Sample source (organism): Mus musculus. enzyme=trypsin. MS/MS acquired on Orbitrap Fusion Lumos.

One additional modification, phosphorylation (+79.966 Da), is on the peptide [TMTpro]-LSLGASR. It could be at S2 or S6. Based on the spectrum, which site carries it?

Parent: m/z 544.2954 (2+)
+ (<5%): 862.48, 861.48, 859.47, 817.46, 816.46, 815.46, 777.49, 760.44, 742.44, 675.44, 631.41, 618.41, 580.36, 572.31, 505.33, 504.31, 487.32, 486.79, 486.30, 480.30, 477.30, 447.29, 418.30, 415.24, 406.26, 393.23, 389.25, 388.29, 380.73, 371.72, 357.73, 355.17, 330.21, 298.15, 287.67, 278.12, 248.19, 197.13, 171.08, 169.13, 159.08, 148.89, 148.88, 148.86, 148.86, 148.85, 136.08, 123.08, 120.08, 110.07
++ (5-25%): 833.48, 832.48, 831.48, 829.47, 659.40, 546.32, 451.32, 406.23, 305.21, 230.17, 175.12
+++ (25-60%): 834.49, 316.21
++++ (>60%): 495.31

b2 at 505.33, b3 at 618.41 and b4 at 675.44: consistent with S6, not with S2. Answer: S6 ([TMTpro]-LSLGAS[Phospho]R).

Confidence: strong
Interpreted peaks: 175.12 y1 | 305.21 tag ion | 418.30 b1 | 487.32 b2-18 | 495.31 prec-98^2 | 505.33 b2 | 572.31 y6-98 | 618.41 b3 | 675.44 b4